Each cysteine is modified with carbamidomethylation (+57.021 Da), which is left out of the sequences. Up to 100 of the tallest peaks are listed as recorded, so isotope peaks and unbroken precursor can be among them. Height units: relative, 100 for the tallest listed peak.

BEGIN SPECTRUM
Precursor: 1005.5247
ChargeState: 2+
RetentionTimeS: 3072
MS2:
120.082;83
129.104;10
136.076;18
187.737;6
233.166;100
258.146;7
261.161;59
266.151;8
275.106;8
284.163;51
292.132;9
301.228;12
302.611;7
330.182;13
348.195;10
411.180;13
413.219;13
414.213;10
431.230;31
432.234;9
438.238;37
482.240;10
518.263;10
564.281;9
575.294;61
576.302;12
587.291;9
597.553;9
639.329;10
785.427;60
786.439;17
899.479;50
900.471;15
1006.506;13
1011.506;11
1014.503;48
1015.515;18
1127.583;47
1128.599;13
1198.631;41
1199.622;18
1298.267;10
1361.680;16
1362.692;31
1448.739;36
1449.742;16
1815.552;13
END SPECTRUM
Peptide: FISTLSYAIDNPLHYQK (confidence 0.99)
Modified residues: none | Precursor error: +4.5 ppm | Share of listed intensity explained: 73% | Backbone bonds with an ion: 11 of 16 | Stretches of unproven order: F1-I2, T4-L5, P12-L13, Y15-K17
Peak assignments: [(120.082, "imm. F"), (129.104, "y1-H2O"), (136.076, "imm. Y"), (233.166, "a2"), (258.146, "y2-NH3"), (261.161, "b2"), (292.132, "YQ internal"), (330.182, "b3-H2O"), (348.195, "b3"), (414.213, "LHY internal"), (431.230, "b4-H2O"), (432.234, "b4-H2O M+1"), (438.238, "y3"), (575.294, "y4"), (576.302, "y4 M+1"), (639.329, "PLHYQ internal"), (785.427, "y6"), (899.479, "y7"), (1014.503, "y8"), (1015.515, "y8 M+1"), (1127.583, "y9"), (1198.631, "y10"), (1361.680, "y11"), (1448.739, "y12"), (1449.742, "y12 M+1")]

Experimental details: The sample derives from Homo sapiens. Fragmentation was carried out by HCD.